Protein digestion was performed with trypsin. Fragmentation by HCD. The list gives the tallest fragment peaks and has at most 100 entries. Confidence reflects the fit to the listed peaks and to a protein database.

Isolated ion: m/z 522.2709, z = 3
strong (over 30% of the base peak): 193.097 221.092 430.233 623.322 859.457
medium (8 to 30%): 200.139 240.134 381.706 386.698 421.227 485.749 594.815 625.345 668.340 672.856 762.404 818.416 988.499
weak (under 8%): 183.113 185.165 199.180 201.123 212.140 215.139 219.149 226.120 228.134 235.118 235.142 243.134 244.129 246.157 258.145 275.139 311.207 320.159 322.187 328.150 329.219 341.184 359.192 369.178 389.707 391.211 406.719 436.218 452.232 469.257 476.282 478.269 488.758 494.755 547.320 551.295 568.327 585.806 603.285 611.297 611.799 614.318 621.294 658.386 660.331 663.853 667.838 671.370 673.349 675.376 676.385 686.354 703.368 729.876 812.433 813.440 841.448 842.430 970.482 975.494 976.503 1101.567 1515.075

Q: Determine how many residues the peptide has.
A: Length: 14 residues.

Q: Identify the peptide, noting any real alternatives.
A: GYVGSIQ[Deamidated]PHGVFFR (0.99)

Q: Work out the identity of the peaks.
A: y2 322.187, y3 469.257, y4 568.327, y5 625.345, y6 762.404, y6²⁺ 381.706, y7 859.457, y7²⁺ 430.233, y8 988.499, y8²⁺ 494.755, y9²⁺ 551.295, y10²⁺ 594.815, y11²⁺ 623.322, y12²⁺ 672.856, b2 221.092, b3 320.159, y3-NH3 452.232, y7-NH3 842.430, y10-H2O²⁺ 585.806, y11-H2O²⁺ 614.318, y12-H2O²⁺ 663.853, a2 193.097, internal SI-H2O 183.113, internal SI 201.123, internal IQ[Deamidated]-CO 215.139, internal VGS-H2O 226.120, internal PH 235.118, internal GSI-H2O 240.134, internal IQ[Deamidated] 243.134, internal VGS 244.129, internal GSI 258.145, internal PHGV 391.211
Likely co-fragmented peptide: NLLNMYHQALSTR (3+), giving b2 228.134, y4 476.282, y5 547.320, y6 675.376, y7 812.433, y8 975.494